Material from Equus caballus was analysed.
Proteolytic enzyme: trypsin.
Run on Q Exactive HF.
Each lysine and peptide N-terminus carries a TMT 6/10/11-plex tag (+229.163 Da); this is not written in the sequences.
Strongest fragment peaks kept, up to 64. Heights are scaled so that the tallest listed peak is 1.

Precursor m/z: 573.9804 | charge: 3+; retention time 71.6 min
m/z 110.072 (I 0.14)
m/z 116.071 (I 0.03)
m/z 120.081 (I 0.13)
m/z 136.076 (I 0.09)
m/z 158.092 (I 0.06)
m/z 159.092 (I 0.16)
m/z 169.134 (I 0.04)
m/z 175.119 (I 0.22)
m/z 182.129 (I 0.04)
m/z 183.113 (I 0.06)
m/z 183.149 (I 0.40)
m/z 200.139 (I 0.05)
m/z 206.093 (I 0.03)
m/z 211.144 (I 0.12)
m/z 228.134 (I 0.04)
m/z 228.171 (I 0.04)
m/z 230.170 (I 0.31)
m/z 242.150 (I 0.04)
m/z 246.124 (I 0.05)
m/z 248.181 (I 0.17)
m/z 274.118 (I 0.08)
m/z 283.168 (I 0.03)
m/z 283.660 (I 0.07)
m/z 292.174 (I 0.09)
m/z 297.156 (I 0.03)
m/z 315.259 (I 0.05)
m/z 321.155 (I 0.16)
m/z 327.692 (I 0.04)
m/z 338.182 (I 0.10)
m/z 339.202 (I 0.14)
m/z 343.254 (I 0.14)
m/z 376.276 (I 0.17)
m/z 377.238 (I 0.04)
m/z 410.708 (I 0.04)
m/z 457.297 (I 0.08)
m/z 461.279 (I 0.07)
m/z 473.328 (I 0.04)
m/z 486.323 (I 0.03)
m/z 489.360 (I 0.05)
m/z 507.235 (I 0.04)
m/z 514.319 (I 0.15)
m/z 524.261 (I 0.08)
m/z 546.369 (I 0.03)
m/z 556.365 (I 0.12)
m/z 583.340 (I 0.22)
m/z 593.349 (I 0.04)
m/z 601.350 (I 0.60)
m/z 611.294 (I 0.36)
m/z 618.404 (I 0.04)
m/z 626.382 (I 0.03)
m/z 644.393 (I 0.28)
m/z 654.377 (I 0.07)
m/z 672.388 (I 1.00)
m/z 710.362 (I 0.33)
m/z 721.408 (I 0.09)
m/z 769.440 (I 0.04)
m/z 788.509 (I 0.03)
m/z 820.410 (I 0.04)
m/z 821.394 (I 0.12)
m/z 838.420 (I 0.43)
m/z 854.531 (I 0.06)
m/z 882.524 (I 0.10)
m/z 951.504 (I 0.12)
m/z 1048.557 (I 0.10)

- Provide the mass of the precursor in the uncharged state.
  By the relation M = (m/z − 1.00728) × 3, M is 1718.919 Da.

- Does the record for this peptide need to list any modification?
  No, none.

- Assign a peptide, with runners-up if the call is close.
  LNGSAPIQVSWYR
Match confidence: 99%
Not ruled out: none

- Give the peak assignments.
  136.076 immonium Y; 158.092 y1-17; 159.092 immonium W; 175.119 y1; 183.149 PI-28 internal; 200.139 QV-28 internal; 211.144 PI internal; 228.134 QV internal; 230.170 cleaved tag; 242.150 IQ internal; 246.124 SW-28 internal; 274.118 SW internal; 315.259 a1; 321.155 y2-17; 338.182 y2; 339.202 PIQ internal; 343.254 b1; 410.708 y6-18^2; 457.297 b2; 486.323 a3; 507.235 y3-17; 514.319 b3; 524.261 y3; 583.340 b4-18; 601.350 b4; 611.294 y4; 644.393 a5; 654.377 b5-18; 672.388 b5; 710.362 y5; 769.440 b6; 820.410 y6-18; 821.394 y6-17; 838.420 y6; 854.531 a7; 882.524 b7; 951.504 y7; 1048.557 y8

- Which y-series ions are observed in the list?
  y1, y2, y3, y4, y5, y6, y7 and y8.